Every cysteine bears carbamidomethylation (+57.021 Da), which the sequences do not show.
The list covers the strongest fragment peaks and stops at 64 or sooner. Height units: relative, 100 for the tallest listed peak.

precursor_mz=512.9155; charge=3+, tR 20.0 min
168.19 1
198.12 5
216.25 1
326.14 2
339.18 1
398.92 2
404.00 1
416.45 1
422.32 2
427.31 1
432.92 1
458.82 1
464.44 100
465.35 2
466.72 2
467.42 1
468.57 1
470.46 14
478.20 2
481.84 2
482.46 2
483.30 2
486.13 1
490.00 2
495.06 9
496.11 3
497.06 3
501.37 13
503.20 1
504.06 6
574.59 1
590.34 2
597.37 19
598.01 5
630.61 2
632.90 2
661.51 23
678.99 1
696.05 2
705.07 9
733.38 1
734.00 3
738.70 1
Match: AGSGACAVCITGKER
Match probability: 0.99
Alternative assignments: n/a
Formula: C60H105N21O22S2 | Precursor error: +4.0 ppm | Backbone bonds with an ion: 6 of 14 | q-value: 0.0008 | Observed mass: 1535.725 Da
Peak assignments:
464.44 → y13-H2O^3
661.51 → y12^2
597.37 → y10^2
470.46 → y13^3
705.07 → y13^2
504.06 → b6
198.12 → b3-H2O
481.84 → y8^2
632.90 → y11^2

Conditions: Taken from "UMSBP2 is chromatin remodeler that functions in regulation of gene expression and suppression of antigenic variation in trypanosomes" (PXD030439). The sample comes from Trypanosoma brucei. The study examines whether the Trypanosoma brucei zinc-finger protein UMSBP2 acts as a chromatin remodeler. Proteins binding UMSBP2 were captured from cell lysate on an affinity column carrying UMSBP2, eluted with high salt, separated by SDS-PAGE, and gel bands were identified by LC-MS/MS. Recorded for this sample: material: cell lysate; treatment: affinity pull-down with TbUMSBP2 bait; extract: high-salt eluate, SDS-PAGE gel band, tryptic digest. Protease for the digest: trypsin. MS instrument: LTQ Orbitrap | fragmentation: CID. Expect fragment mass errors of up to 0.5 m/z.